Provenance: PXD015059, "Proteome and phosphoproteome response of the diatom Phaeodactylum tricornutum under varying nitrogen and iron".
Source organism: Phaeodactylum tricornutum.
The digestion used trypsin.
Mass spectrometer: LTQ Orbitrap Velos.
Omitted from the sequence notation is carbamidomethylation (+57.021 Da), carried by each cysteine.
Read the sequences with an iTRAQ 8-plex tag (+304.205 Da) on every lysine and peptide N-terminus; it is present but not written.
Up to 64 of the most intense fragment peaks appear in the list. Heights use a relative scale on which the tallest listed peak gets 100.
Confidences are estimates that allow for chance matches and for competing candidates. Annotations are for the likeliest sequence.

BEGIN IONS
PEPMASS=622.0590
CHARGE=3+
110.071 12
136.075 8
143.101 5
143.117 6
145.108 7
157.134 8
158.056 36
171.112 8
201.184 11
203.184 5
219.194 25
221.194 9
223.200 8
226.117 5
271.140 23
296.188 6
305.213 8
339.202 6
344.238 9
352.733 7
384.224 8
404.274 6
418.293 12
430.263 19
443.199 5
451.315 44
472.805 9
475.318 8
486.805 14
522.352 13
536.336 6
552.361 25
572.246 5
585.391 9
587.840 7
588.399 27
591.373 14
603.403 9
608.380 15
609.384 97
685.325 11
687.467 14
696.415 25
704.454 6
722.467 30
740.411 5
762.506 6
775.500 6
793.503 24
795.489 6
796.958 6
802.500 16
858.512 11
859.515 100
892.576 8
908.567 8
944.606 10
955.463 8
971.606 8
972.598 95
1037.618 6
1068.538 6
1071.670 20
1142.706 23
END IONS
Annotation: 451.315 y1+ | 552.361 y2+ | 609.384 y3+ | 722.467 y4+ | 793.503 y5+ | 892.576 y6+ | 418.293 b1+ | 475.318 b2+ | 588.399 b3+ | 687.467 b4+ | 802.500 b5+ | 859.515 b6+ | 972.598 b7+ | 1071.670 b8+ | 1142.706 b9+ | 591.373 y3-H2O+ | 296.188 y3-H2O++ | 704.454 y4-H2O+ | 352.733 y4-H2O++ | 775.500 y5-H2O+ | 944.606 a7+ | 143.117 internal-GL-CO | 171.112 internal-GL | 305.213 cleaved tag
Sequence: LGLVDGIVAIGTK
Assignment confidence: near certain, 99%
Mods: only the fixed ones; Calculated monoisotopic mass: 1863.1655 Da; Error: -5.5 ppm; Intensity explained: 60%; Bonds covered: 12 of 12; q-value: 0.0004; Source protein: NADP-dependent oxidoreductase domain-containing protein (PHATRDRAFT_43140, B7FQS2); Neutral mass: 1863.155 Da; Residues the ladder does not order: none